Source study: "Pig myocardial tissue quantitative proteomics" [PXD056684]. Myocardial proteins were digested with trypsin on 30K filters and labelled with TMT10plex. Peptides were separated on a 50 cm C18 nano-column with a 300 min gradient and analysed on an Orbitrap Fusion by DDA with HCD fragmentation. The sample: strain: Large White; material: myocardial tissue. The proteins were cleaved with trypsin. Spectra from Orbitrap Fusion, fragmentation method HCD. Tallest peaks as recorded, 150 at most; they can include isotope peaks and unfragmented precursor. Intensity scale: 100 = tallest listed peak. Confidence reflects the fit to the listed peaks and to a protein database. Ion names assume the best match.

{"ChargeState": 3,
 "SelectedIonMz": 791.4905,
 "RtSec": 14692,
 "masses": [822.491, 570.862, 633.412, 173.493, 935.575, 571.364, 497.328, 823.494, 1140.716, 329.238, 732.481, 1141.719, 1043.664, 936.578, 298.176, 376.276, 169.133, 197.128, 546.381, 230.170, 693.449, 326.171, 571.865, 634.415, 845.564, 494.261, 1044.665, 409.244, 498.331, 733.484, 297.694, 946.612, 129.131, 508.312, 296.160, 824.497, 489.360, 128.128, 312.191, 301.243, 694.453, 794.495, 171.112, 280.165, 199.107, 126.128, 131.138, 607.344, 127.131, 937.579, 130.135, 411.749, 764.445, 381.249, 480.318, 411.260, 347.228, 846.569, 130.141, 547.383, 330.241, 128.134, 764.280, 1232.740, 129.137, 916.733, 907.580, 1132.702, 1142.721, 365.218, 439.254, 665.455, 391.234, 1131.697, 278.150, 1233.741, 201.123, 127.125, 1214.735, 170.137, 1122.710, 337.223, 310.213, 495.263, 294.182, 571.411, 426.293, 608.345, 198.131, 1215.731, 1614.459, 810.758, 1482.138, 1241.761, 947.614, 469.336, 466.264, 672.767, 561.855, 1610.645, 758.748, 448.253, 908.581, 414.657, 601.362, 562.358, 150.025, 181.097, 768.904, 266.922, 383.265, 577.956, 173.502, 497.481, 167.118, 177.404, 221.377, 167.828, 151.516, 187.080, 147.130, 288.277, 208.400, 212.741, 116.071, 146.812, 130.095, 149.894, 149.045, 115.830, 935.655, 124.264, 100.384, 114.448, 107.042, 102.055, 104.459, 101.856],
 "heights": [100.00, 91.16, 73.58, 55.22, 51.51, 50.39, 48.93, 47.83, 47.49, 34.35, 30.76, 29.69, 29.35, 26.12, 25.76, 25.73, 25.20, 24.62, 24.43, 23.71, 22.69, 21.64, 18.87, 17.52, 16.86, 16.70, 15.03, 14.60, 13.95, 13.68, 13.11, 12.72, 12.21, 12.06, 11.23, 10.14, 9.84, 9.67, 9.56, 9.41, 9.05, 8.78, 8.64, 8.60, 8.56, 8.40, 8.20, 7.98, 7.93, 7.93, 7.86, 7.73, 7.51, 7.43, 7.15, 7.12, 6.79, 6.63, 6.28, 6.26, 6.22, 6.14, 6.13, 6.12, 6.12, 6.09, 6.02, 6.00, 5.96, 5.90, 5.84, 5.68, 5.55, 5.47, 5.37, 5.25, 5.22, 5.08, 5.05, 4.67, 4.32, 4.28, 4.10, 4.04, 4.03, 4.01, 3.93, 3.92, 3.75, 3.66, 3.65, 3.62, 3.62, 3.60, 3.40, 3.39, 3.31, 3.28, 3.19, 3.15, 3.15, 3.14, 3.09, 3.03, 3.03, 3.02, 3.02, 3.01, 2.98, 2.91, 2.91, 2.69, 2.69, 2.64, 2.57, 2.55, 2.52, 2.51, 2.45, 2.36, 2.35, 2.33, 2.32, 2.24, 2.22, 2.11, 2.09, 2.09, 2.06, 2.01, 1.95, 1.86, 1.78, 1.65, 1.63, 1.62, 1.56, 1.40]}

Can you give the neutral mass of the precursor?
It is 2371.450 Da, since (m/z − 1.00728) × 3 gives that value.

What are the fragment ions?
376.276  y1
489.360  y2
546.381  y3
633.412  y4
732.481  y5
845.564  y6
946.612  y7
1043.664  y8
1140.716  y9
570.862  y9(2+)
1241.761  y10
329.238  b1
426.293  b2
497.328  b3
693.449  b5
822.491  b6
935.575  b7
1131.697  b9
1232.740  b10
1122.710  y9-H2O
561.855  y9-H2O(2+)
1214.735  b10-H2O
301.243  a1
469.336  a3
665.455  a5
794.495  a6
907.580  a7
169.133  internal-PV-CO
171.112  internal-GL
181.097  internal-TP-H2O
197.128  internal-PV
199.107  internal-TP
201.123  internal-VT
278.150  internal-TPP-H2O
280.165  internal-PVT-H2O
294.182  internal-PTL-H2O
296.160  internal-TPP
298.176  internal-PVT
310.213  internal-IPV
312.191  internal-PTL
326.171  internal-PVE
365.218  internal-PAPV
409.244  internal-PPTL
411.260  internal-IPVT
439.254  internal-PVEI
494.261  internal-PAPVE
508.312  internal-PPTLV
607.344  internal-PAPVEI
102.055  imm E
230.170  whole tag
126.128  reporter ion
127.125  reporter ion
127.131  reporter ion
128.128  reporter ion
128.134  reporter ion
129.131  reporter ion
129.137  reporter ion
130.135  reporter ion
130.141  reporter ion
131.138  reporter ion
170.137  internal-PV-CO iso1
198.131  internal-PV iso1
330.241  b1 iso1
495.263  internal-PAPVE iso1
498.331  b3 iso1
547.383  y3 iso1
562.358  y9-H2O(2+) iso1
571.364  y9(2+) iso1
571.865  y9(2+) iso2
608.345  internal-PAPVEI iso1
634.415  y4 iso1
694.453  b5 iso1
733.484  y5 iso1
823.494  b6 iso1
824.497  b6 iso2
846.569  y6 iso1
908.581  a7 iso1
936.578  b7 iso1
937.579  b7 iso2
947.614  y7 iso1
1044.665  y8 iso1
1132.702  b9 iso1
1141.719  y9 iso1
1142.721  y9 iso2
1215.731  b10-H2O iso1
1233.741  b10 iso1

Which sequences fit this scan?
(+229.16)-VPAPVEIPVTPPTLVSGLK(+229.16), probability 99%

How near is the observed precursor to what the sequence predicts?
Computed m/z 791.4905, giving 0.0 ppm error.

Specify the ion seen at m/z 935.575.
m/z 935.575 is b7: the first 7 residues (VPAPVEI), charge 1+.

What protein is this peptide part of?
Titin (A0A8D0P1X1), residues 887 to 905; number of other genes with the same peptide: 31.

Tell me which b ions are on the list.
b1, b2, b3, b5, b6, b7, b9 and b10.